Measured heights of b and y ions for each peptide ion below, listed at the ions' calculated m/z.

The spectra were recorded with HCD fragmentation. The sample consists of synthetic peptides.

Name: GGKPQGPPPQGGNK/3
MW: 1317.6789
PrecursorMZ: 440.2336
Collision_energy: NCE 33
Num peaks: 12
147.113 19 y1
261.156 9 y2
318.177 7 y3
340.198 14 b4
349.185 24 y7++
375.199 31 y4
490.251 77 y10++
503.257 11 y5
600.310 100 y6
622.331 51 b7
697.363 18 y7
979.496 14 y10

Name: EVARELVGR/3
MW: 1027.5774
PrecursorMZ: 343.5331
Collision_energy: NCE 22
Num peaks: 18
166.108 6 y3++
175.119 7 y1
222.650 1 y4++
228.632 1 b4++
229.118 1 b2
232.140 47 y2
293.153 1 b5++
331.209 100 y3
349.695 1 b6++
365.222 29 y6++
399.229 1 b7++
400.741 87 y7++
444.293 8 y4
450.275 9 y8++
456.257 1 b4
573.336 4 y5
585.299 1 b5
698.383 1 b6

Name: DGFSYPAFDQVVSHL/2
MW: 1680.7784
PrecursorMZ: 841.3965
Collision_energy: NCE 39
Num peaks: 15
132.102 5 y1
173.056 33 b2
269.161 100 y2
320.124 69 b3
356.193 89 y3
407.156 27 b4
455.261 50 y4
554.330 22 y5
556.790 6 y10++
682.388 13 y6
797.415 14 y7
944.484 19 y8
1015.521 18 y9
1112.573 58 y10
1275.637 4 y11

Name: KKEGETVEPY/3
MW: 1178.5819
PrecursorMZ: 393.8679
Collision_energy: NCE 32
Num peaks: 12
129.102 70 b2++
182.081 67 y1
257.197 18 b2
279.134 100 y2
337.179 15 b6++
386.240 6 b3
386.714 22 b7++
451.235 8 b8++
572.304 32 b5
673.352 56 b6
772.420 45 b7
901.463 8 b8

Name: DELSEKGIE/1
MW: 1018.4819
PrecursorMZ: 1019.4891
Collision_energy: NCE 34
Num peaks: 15
148.060 4 y1
245.077 100 b2
261.145 3 y2
318.166 1 y3
358.161 53 b3
445.193 30 b4
446.261 82 y4
574.235 9 b5
575.304 14 y5
662.336 15 y6
702.330 8 b6
759.352 65 b7
775.420 7 y7
872.436 24 b8
904.462 3 y8